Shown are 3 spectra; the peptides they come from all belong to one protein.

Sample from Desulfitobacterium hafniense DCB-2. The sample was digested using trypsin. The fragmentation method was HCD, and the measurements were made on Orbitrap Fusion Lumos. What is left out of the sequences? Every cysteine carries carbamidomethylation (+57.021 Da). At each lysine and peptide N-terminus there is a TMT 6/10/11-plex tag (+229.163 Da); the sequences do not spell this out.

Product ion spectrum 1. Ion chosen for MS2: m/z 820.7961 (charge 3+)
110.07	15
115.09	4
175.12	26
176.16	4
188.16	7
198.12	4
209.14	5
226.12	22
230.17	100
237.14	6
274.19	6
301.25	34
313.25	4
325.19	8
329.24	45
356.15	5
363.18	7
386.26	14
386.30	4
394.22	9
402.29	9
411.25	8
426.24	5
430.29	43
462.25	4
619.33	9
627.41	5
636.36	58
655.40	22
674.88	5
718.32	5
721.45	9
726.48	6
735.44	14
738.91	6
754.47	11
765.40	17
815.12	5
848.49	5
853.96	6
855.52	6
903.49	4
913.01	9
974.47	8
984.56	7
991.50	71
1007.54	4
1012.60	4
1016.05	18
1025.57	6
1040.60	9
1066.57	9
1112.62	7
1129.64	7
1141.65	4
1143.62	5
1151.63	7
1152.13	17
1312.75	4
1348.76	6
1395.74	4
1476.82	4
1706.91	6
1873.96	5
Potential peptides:
1) VTPQVTEQKPEEPQHVR [99%]
Matched peaks: Imm-H 110.07; y1 175.12; internal-PQ-CO 198.12; internal-HV-CO 209.14; internal-PQ 226.12; whole tag 230.17; internal-HV 237.14; y2 274.19; a1 301.25; internal-PQV 325.19; b1 329.24; internal-PEE 356.15; internal-PQH 363.18; y3-NH3 394.22; a2 402.29; y3 411.25; internal-TPQV 426.24; b2 430.29; internal-PQHV 462.25; y5-NH3 619.33; a4 627.41; y5 636.36; b4 655.40; y9²⁺ 674.88; internal-PEEPQH 718.32; a5 726.48; b9²⁺ 735.44; y10²⁺ 738.91; b5 754.47; y6 765.40; p-NH3³⁺ 815.12; b11²⁺ 848.49; y12²⁺ 853.96; b6 855.52; y13²⁺ 903.49; b12²⁺ 913.01; y8-NH3 974.47; b7 984.56; y8 991.50; y15-NH3²⁺ 1007.54; y15²⁺ 1016.05; b14²⁺ 1025.57; y16²⁺ 1066.57; b8 1112.62; y9 1348.76; y10 1476.82; y12 1706.91

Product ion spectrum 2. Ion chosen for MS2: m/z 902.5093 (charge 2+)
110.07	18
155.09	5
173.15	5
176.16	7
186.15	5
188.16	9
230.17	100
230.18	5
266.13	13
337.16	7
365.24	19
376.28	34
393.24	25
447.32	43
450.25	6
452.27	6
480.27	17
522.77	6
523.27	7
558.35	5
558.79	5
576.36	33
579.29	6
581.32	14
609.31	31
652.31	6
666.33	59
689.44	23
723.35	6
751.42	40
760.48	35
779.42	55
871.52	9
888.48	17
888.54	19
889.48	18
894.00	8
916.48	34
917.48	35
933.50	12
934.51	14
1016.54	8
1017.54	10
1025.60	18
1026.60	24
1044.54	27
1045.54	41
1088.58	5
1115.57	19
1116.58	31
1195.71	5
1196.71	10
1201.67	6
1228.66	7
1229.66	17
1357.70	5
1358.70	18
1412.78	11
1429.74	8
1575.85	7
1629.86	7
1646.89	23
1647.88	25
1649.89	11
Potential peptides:
1) YSEGLHQAIEAK [99%]
Matched peaks: Imm-H 110.07; whole tag 230.17; internal-HQ 266.13; internal-HQA 337.16; a1 365.24; y1 376.28; b1 393.24; y2 447.32; internal-LHQA 450.25; a2 452.27; b2 480.27; b7²⁺ 522.77; b7²⁺ M+1 523.27; y3-H2O 558.35; y3 576.36; a3 581.32; b3 609.31; b4 666.33; y4 689.44; a5 751.42; y5 760.48; b5 779.42; y6-NH3 871.52; a6 888.48; y6 888.54; a6 M+1 889.48; b6 916.48; b6 M+1 917.48; a7 1016.54; y7 1025.60; b7 1044.54; b8 1115.57; y9 1195.71; b9 1228.66; b10 1357.70

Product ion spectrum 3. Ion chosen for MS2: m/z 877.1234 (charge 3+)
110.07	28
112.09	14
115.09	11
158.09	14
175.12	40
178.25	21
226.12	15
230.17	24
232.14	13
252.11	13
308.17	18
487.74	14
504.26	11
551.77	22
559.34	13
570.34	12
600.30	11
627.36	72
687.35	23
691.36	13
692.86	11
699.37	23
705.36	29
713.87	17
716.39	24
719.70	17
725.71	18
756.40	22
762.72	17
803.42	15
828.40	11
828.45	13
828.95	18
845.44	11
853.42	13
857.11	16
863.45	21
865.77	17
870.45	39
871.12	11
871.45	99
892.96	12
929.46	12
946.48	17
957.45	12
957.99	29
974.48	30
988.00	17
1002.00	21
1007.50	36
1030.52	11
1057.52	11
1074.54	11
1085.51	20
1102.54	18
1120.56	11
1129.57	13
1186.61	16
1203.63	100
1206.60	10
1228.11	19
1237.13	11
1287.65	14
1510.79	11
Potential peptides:
1) TNRDEEQPARPVHNEGPQIGR [99%]
Matched peaks: Imm-H 110.07; Imm-R-NH3 112.09; y1-NH3 158.09; y1 175.12; internal-QP 226.12; whole tag 230.17; y2 232.14; internal-HN 252.11; b6²⁺ 487.74; y9²⁺ 504.26; b7²⁺ 551.77; y5 570.34; b8²⁺ 600.30; y6 627.36; b4-NH3 699.37; b10-NH3²⁺ 705.36; b10²⁺ 713.87; b4 716.39; y7 756.40; b12-NH3²⁺ 803.42; b5-NH3 828.40; y15²⁺ 828.45; y15²⁺ M+1 828.95; b5 845.44; y8-NH3 853.42; y8 870.45; p-H2O³⁺ 871.12; p-NH3³⁺ 871.45; y16²⁺ 892.96; a6 946.48; b6-NH3 957.45; b6 974.48; b15²⁺ 1002.00; y9 1007.50; b16²⁺ 1030.52; a7 1074.54; b7-NH3 1085.51; b7 1102.54; y11-NH3 1186.61; y11 1203.63; y14-NH3 1510.79

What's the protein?
Protein translocase subunit SecA (secA, Q24MT3).

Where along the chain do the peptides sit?
YSEGLHQAIEAK (328-339), VTPQVTEQKPEEPQHVR (777-793), TNRDEEQPARPVHNEGPQIGR (794-814).

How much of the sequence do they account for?
They cover 50 of 834 residues (6%).